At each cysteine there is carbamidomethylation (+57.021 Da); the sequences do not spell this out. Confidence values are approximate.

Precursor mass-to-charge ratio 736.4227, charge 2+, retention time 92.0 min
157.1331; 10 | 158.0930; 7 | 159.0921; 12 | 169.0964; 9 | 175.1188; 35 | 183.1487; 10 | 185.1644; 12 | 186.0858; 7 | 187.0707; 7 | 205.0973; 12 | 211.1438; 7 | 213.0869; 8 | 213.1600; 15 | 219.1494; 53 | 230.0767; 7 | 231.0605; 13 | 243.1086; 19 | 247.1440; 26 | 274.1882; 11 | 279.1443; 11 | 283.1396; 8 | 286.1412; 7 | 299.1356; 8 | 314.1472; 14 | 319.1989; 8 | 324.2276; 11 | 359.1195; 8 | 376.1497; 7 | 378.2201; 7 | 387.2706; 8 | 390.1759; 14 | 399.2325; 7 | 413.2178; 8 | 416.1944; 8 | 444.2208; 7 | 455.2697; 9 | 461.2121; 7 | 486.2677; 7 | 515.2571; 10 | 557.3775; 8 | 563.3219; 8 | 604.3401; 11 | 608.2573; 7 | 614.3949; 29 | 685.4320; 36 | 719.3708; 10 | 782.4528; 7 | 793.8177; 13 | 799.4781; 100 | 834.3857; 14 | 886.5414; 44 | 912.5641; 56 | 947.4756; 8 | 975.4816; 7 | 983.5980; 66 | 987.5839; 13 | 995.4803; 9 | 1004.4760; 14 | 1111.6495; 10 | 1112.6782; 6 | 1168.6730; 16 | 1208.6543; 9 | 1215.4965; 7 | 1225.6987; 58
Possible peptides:
  VFGGQAINAGGIIVR, probability 99%
Mods: none; Formula: C66H110N20O18; Monoisotopic mass: 1470.8307 Da; Mass error: +0.1 ppm; Explained intensity: 62%; Bond coverage: 12 of 14; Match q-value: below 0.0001; Protein's organism: Cupriavidus metallidurans; Precursor neutral mass: 1470.831 Da
Ions assigned: 158.0930 = y1-17, 175.1188 = y1, 185.1644 = internal IV-28, 186.0858 = internal GQ, 205.0973 = internal FG, 213.1600 = internal IV, 219.1494 = a2, 243.1086 = internal GGQ, 247.1440 = b2, 274.1882 = y2, 314.1472 = internal GGQA, 387.2706 = y3, 390.1759 = internal FGGQ, 557.3775 = y5, 614.3949 = y6, 685.4320 = y7, 782.4528 = y8-17, 799.4781 = y8, 912.5641 = y9, 983.5980 = y10, 1111.6495 = y11, 1168.6730 = y12, 1208.6543 = y13-17, 1225.6987 = y13
Apparently also in the isolation window: FYNCHHINEPGCGVLQAIDDGAISTR (4+, m/z 736.84): 604.3401 = y6, 719.3708 = y7, 947.4756 = y9, 1215.4965 = b9

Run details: Source organism: Cupriavidus metallidurans CH34. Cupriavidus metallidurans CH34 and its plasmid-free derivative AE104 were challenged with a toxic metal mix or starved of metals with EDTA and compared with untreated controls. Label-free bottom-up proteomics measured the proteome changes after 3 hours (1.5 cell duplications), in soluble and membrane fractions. Experimental condition: medium: Tris-buffered mineral salt medium with sodium gluconate. The digesting enzyme was trypsin. MS/MS on Orbitrap Exploris 480, fragmentation by HCD.